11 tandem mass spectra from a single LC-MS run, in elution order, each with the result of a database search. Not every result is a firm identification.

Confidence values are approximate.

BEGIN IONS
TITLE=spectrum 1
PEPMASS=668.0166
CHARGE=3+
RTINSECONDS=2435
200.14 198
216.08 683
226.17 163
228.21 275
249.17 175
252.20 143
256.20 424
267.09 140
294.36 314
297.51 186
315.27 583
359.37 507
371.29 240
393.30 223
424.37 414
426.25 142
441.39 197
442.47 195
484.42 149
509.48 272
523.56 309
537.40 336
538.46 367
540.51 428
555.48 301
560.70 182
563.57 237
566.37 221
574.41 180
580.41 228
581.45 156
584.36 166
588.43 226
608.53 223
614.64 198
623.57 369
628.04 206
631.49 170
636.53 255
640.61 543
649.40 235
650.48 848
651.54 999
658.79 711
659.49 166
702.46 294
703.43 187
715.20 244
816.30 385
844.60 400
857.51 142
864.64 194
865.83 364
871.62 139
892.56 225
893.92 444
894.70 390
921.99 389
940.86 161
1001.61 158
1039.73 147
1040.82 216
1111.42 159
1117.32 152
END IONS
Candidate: SKVSDLTQAANK[Carbamidomethyl]NNDALR
Posterior probability: 15%
Close rivals: SKVSD[Carbamidomethyl]LTQAANKNNDALR, 15%
Assigned peaks under the best match:
216.08 → b2
315.27 → b3
359.37 → y3
893.92 → y16^2
844.60 → y15^2
702.46 → y6
636.53 → y11^2
563.57 → y15^3 or y10-H2O^2
588.43 → y5
1001.61 → y8 or b10

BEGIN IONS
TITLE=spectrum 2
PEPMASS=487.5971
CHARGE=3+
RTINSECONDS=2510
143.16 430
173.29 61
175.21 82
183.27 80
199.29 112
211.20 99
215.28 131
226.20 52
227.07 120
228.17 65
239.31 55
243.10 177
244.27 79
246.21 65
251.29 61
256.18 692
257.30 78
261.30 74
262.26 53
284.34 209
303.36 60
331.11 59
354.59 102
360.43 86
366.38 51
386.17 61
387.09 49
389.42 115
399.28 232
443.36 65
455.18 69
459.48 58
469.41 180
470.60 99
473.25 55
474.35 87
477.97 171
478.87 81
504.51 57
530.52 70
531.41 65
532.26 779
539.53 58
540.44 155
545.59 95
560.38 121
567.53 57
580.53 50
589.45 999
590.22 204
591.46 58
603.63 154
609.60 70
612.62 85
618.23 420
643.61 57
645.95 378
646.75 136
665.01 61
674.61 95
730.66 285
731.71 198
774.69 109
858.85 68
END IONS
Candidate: [Carbamidomethyl]-ILDPAYQVDKGGK
Posterior probability: 70%
Assigned peaks:
589.45 → y11^2
532.26 → y10^2
256.18 → a2
143.16 → a1
645.95 → y12^2
730.66 → b6
399.28 → b3
284.34 → b2
603.63 → y6
389.42 → y4
261.30 → y3
567.53 → b5
504.51 → y5

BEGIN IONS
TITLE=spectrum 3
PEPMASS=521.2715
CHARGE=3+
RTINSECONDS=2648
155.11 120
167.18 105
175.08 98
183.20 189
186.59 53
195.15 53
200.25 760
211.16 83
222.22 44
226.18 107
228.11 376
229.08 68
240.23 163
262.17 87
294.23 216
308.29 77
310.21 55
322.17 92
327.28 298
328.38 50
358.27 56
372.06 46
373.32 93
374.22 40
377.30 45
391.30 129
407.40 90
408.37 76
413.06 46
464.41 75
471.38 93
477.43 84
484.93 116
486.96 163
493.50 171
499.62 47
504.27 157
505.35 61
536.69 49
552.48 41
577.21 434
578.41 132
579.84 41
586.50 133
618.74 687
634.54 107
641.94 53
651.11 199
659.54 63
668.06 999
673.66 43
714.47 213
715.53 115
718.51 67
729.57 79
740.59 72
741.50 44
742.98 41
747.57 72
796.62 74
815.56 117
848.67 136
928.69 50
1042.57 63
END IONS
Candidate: NLVH[Carbamidomethyl]IITHGEEKD
Posterior probability: 75%
Assigned peaks:
668.06 → y11^2
200.25 → a2
618.74 → y10^2
577.21 → y5
228.11 → b2
327.28 → b3
714.47 → y6
651.11 → b11^2
493.50 → b8^2
848.67 → b7
586.50 → b10^2
391.30 → y3
815.56 → y7
715.53 → y6 M+1
634.54 → b5
373.32 → y3-H2O
262.17 → y2
211.16 → b2-NH3
729.57 → b6-H2O
747.57 → b6
1042.57 → b9
641.94 → b11-H2O^2
928.69 → y8

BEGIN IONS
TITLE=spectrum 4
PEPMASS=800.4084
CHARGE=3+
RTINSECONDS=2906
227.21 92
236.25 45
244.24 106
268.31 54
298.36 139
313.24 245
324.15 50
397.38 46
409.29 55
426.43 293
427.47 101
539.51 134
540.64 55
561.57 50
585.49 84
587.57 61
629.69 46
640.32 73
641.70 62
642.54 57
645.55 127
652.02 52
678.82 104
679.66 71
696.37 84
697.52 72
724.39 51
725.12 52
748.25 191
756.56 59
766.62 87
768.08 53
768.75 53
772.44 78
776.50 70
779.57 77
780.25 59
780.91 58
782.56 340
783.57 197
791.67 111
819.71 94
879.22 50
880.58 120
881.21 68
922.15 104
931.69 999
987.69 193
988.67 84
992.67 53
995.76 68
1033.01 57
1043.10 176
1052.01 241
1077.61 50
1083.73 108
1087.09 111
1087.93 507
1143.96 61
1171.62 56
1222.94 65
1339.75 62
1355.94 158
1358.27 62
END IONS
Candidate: ILAQITGTEHLTESENDNTK[Carbamidomethyl]K
Posterior probability: 45%
Close rivals: ILAQITGTEHLTESEND[Carbamidomethyl]NTKK, 15%
Assigned peaks under the best match:
426.43 → b4
987.69 → y17^2
748.25 → b14^2
298.36 → b3
539.51 → b5
645.55 → y5-NH3
880.58 → y15^2
1087.09 → y19^2
922.15 → y16-H2O^2
427.47 → b4 M+1
227.21 → b2
776.50 → y6
1143.96 → y20^2
587.57 → y15^3
409.29 → b4-NH3
540.64 → b5 M+1
992.67 → y8
561.57 → y9^2

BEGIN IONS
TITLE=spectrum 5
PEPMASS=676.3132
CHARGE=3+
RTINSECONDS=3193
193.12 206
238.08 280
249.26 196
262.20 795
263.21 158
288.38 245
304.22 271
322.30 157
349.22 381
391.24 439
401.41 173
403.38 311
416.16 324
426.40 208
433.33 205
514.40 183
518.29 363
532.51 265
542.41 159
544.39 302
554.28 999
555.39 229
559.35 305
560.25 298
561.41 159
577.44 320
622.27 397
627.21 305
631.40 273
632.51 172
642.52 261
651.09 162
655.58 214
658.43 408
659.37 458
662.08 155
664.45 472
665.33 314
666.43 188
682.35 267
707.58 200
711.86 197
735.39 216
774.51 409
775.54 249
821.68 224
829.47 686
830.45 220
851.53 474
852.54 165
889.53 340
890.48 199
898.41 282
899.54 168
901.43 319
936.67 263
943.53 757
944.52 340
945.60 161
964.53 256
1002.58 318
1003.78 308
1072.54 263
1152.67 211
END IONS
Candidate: [Carbamidomethyl]-RSDKYTFENFQYESR
Posterior probability: 45%
Close rivals: RSDK[Carbamidomethyl]YTFENFQYESR, 10%; RSD[Carbamidomethyl]KYTFENFQYESR, 10%
Assigned peaks under the best match:
554.28 → y4
262.20 → y2
943.53 → y7
829.47 → y6
391.24 → y3
944.52 → y7 M+1
416.16 → b3
544.39 → b4
898.41 → y14-H2O^2
682.35 → y5
1072.54 → y8
555.39 → y4 M+1
830.45 → y6 M+1

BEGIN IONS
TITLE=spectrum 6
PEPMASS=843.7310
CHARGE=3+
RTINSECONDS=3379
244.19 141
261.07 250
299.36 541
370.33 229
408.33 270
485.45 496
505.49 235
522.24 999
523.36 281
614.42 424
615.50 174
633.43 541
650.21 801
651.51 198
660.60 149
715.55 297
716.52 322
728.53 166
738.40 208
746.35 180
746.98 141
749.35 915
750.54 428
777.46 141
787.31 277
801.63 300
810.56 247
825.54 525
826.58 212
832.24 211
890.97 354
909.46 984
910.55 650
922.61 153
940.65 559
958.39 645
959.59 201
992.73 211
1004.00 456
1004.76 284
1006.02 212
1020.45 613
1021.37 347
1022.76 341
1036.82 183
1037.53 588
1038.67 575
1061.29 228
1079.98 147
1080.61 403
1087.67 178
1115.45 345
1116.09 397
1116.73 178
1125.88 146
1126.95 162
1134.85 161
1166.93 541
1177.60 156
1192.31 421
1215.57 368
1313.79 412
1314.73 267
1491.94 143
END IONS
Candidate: LGKADETKDEQFEQC[Carbamidomethyl]VQNFNK via the M+1 peak
Posterior probability: 80%
Assigned peaks:
522.24 → y4
909.46 → y7
749.35 → y6
650.21 → y5
910.55 → y7 M+1
958.39 → b9 or y15^2
1037.53 → y8
299.36 → b3
825.54 → b8-H2O
485.45 → b5
1004.00 → b17^2
750.54 → y6 M+1
614.42 → b6
1313.79 → y10
1215.57 → b11
1115.45 → y18^2
1022.76 → y16^2
801.63 → b14-H2O^2
715.55 → b7
523.36 → y4 M+1
408.33 → y3
1314.73 → y10 M+1
261.07 → y2
810.56 → b14^2
370.33 → b4
1061.29 → b18^2
826.58 → b8-H2O M+1
746.35 → b13^2
1087.67 → b10
615.50 → b6 M+1
1134.85 → b19^2
1079.98 → y17^2
1491.94 → b13
244.19 → y2-NH3

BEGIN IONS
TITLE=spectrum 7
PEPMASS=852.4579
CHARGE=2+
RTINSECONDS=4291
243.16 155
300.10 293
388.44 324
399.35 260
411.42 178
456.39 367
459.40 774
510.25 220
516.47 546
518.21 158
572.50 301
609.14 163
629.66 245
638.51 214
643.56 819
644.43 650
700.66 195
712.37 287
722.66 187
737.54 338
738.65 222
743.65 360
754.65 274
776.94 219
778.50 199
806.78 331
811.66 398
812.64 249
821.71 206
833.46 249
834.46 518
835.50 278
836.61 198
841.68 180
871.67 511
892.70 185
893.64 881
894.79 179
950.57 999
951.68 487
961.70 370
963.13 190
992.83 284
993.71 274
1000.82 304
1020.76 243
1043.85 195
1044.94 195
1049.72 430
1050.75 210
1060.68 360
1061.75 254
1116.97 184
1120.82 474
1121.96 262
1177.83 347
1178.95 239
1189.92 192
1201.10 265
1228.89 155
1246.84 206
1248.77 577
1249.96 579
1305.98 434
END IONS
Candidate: [Carbamidomethyl]-GQNVQQVSYAIGALAK
Posterior probability: 30%
Assigned peaks:
893.64 → y9
643.56 → y7
459.40 → y5
1248.77 → y12
1120.82 → y11
811.66 → b7
456.39 → b4
806.78 → y8
572.50 → y6
712.37 → b6
992.83 → y10
1121.96 → y11 M+1
812.64 → b7 M+1
722.66 → y14-H2O^2
894.79 → y9 M+1
243.16 → b2

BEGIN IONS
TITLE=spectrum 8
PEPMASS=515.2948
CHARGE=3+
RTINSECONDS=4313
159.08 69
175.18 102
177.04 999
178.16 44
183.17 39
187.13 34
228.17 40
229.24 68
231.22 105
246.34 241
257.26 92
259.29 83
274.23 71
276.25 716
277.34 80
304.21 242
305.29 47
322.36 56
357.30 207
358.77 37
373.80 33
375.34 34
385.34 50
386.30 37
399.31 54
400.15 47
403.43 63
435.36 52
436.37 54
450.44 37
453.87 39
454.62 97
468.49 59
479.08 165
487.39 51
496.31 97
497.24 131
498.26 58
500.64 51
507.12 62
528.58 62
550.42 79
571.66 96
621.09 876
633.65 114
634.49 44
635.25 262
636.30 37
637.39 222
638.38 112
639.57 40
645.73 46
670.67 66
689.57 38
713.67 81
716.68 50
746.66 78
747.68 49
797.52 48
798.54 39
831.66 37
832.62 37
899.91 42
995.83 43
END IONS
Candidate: [Carbamidomethyl]-FVVELADPKLEVK
Posterior probability: 75%
Assigned peaks:
177.04 → a1
621.09 → y11^2
276.25 → a2
304.21 → b2
246.34 → y2
357.30 → y6^2 or y3-H2O
571.66 → y10^2
713.67 → y6
229.24 → y2-NH3
670.67 → y12^2
403.43 → b3
507.12 → y9^2
385.34 → b3-H2O
716.68 → b6
831.66 → b7
450.44 → y8^2

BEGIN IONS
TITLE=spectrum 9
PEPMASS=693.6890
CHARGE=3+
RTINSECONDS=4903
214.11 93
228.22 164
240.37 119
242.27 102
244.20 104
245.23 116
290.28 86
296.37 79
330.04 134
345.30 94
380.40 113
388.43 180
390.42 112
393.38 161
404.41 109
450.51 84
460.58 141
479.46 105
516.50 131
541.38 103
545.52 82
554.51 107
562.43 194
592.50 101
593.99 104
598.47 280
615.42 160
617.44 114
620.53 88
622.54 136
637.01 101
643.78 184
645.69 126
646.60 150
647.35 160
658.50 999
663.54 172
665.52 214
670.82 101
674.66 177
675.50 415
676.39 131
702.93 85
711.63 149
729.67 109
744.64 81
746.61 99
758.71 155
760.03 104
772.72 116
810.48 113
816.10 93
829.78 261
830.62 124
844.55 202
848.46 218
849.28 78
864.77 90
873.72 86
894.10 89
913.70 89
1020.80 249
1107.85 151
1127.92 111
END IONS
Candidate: LLSNLFANYAGADAPADK[Carbamyl]GK
Posterior probability: 35%
Assigned peaks:
658.50 → y6
675.50 → b13^2
844.55 → y8
1107.85 → b10
729.67 → y7
554.51 → b10^2
760.03 → b15^2
541.38 → b5
873.72 → b8
296.37 → b3-H2O

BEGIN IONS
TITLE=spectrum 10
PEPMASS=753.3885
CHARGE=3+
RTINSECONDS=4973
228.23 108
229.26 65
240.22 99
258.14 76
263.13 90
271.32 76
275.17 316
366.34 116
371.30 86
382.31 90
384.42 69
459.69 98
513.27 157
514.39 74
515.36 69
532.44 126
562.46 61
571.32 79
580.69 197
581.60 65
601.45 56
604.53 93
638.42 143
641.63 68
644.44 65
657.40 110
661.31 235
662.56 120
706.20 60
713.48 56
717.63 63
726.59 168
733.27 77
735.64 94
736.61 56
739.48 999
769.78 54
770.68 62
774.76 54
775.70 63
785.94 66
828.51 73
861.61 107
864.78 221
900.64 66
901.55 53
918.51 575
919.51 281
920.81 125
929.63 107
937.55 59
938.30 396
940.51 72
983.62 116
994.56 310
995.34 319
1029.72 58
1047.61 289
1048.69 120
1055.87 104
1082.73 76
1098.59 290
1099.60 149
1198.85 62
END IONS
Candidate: [Carbamyl]-VKLEQQVDDLEGSLEQEKK
Posterior probability: 85%
Assigned peaks:
918.51 → y8
938.30 → y16^2
275.17 → y2
994.56 → y17^2
1098.59 → b9
1047.61 → y9
919.51 → y8 M+1
661.31 → y5
580.69 → y10^2
513.27 → b4
1099.60 → b9 M+1
638.42 → y11^2
532.44 → y4
1048.69 → y9 M+1
983.62 → b8
366.34 → b3-H2O
861.61 → y7
459.69 → y8^2
271.32 → b2
384.42 → b3
900.64 → y8-H2O
644.44 → y5-NH3
706.20 → y18^3

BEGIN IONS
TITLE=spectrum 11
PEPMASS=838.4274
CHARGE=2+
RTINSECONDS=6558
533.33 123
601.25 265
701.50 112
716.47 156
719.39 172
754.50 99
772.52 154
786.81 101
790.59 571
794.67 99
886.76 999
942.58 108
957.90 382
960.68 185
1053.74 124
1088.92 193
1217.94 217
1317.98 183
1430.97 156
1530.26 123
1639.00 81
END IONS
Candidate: N[Deamidated]LTEEMAGLDEIIVK
Posterior probability: 98%
Assigned peaks:
886.76 → y8
790.59 → b7
957.90 → y9
1217.94 → y11
1088.92 → y10
960.68 → b9
1317.98 → b12
719.39 → b6
716.47 → y6
1430.97 → b13
772.52 → b7-H2O
701.50 → b6-H2O
942.58 → b9-H2O

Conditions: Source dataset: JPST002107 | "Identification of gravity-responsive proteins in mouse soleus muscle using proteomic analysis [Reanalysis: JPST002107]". Organism(s): Mus musculus. Proteomic study of mouse soleus muscle under altered gravity (spaceflight, hypergravity and hindlimb unloading) to find gravity-responsive proteins linked to muscle and bone loss. Muscles from male C57BL/6J mice were analysed against matched controls, and soluble and insoluble protein fractions appear to have been measured separately. Soleus muscle proteins, apparently split into soluble and insoluble fractions, tryptic digestion, LC-MS/MS data-dependent acquisition on LTQ Orbitrap Elite; Mascot search against UniProt, 1% FDR; label-free quantification in Progenesis. Protease: trypsin. The instrument in this experiment was LTQ Orbitrap Elite; ions were fragmented by CID. MS2 resolution: low (0.5 m/z tolerance).